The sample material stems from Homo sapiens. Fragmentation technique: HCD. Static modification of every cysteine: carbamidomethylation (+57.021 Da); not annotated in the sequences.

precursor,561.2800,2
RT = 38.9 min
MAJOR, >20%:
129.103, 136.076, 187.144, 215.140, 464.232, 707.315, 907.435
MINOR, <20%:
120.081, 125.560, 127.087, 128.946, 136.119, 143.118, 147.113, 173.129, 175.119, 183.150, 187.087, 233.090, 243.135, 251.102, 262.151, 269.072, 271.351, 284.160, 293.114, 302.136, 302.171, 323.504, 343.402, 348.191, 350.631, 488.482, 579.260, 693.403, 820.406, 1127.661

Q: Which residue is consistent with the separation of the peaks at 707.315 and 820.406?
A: The spacing of 113.091 matches leucine or isoleucine (L/I), whose residue mass is 113.084.

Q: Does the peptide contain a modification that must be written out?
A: Modifications to report: none.

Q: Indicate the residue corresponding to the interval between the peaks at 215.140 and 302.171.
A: The interval measures 87.031 and matches serine (S), residue mass 87.032.

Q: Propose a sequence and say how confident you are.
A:
* TLSLQDMASR - very likely, 90%

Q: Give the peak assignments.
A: 187.144 -> a(2)+ | 907.435 -> y(8)+ | 215.140 -> b(2)+ | 707.315 -> y(6)+ | 464.232 -> y(4)+ | 579.260 -> y(5)+ | 175.119 -> y(1)+ | 820.406 -> y(7)+ | 284.160 -> b(3)-H2O+ | 262.151 -> y(2)+ | 302.171 -> b(3)+

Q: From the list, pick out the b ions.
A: b2 and b3.